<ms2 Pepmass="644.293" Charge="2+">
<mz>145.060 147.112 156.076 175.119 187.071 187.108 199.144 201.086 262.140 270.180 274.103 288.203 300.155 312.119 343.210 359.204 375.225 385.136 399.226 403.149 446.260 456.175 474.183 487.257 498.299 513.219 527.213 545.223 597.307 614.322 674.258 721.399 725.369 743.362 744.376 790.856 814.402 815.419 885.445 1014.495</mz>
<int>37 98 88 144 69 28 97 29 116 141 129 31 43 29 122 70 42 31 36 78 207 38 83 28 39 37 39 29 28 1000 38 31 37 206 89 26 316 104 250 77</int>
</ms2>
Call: SGEEAAEPSAPSR
Confidence: confident, 99%
Other contenders: none close
Formula: C51H82N16O23
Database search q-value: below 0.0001
Protein: Nuclear factor NF-kappa-B p100 subunit (NFKB2, Q00653)
Assigned peaks:
* 145.06 = b2
* 175.12 = y1
* 187.07 = internal GE
* 201.09 = internal EA
* 274.10 = b3
* 359.20 = y3
* 385.14 = b4-H2O
* 403.15 = b4
* 456.18 = b5-H2O
* 474.18 = b5
* 527.21 = b6-H2O
* 545.22 = b6
* 597.31 = y6-NH3
* 614.32 = y6
* 674.26 = b7
* 725.37 = y7-H2O
* 743.36 = y7
* 814.40 = y8
* 885.45 = y9
* 1014.50 = y10

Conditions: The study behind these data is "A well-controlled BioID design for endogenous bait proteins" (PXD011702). This sample is of Homo sapiens origin. The study develops a BioID proximity-labelling design for endogenous p53 in which a T2A-BirA* module is knocked into the TP53 locus and a base editor converts T2A cleavage into a p53-BirA* fusion, giving isogenic control and bait populations. Endogenous-design samples are compared with forced overexpression of p53-BirA* and parental controls by label-free quantification after doxorubicin treatment, in biological triplicate. Conditions of this sample: strain: HCT116; material: cells; treatment: doxorubicin and biotin; dose: doxorubicin 1 µM; biotin 50 µM; time: 24 h; medium: McCoy's 5A with dialyzed FBS; extract: streptavidin enrichment of biotinylated proteins. Digestion was done with trypsin. Recorded on Q Exactive. Fragment m/z values are singly charged equivalents where a charge could be assigned, and as recorded otherwise.